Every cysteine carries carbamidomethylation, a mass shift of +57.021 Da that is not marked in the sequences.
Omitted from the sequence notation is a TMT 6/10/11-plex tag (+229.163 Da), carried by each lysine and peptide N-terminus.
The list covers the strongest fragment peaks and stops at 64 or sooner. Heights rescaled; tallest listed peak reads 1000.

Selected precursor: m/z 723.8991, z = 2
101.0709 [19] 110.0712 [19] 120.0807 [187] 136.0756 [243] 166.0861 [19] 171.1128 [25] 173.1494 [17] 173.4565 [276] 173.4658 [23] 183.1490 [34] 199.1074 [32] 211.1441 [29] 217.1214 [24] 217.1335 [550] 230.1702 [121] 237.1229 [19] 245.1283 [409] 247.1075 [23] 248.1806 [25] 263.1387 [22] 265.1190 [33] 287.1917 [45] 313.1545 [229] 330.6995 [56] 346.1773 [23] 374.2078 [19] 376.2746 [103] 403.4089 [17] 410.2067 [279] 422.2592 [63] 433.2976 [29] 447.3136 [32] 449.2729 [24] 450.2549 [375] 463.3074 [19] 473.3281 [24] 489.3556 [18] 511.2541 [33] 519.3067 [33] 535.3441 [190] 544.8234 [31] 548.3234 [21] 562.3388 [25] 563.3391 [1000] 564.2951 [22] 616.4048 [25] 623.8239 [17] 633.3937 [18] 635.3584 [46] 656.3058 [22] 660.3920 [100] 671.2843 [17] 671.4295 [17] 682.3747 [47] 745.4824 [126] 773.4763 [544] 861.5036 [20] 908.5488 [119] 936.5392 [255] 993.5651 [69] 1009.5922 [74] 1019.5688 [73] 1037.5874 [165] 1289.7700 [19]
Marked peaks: 166.0861 y1, 313.1545 y2, 410.2067 y3, 511.2541 y4, 287.1917 b1, 450.2549 b2, 563.3391 b3, 660.3920 b4, 773.4763 b5, 936.5392 b6, 1037.5874 b7, 656.3058 y5-H2O, 1019.5688 b7-H2O, 422.2592 a2, 535.3441 a3, 745.4824 a5, 908.5488 a6, 1009.5922 a7, 171.1128 int(TP-CO), 183.1490 int(IP-CO), 199.1074 int(TP), 211.1441 int(IP), 217.1335 int(PF-CO), 237.1229 int(YT-CO), 245.1283 int(PF), 247.1075 int(YT-H2O), 265.1190 int(YT), 346.1773 int(TPF), 374.2078 int(YIP), 120.0807 F immonium, 136.0756 Y immonium, 230.1702 intact tag
Assignment: GYIPIYTPFF - 99%
Formula: C72[13C]4H104N11[15N]O16 | Share of listed intensity explained: 82% | Bond coverage: 9 of 9 | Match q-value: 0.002 | Species: Homo sapiens | Precursor neutral mass: 1445.784 Da | Peptide ends: one end was not made by the enzyme

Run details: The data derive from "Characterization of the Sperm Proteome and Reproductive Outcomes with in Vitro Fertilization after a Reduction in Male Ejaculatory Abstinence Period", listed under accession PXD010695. Sample species: Homo sapiens. Sample conditions: material: sperm from semen; clinical group: normal. The proteins had been digested by trypsin. Note that the data were acquired on Orbitrap Fusion with HCD fragmentation.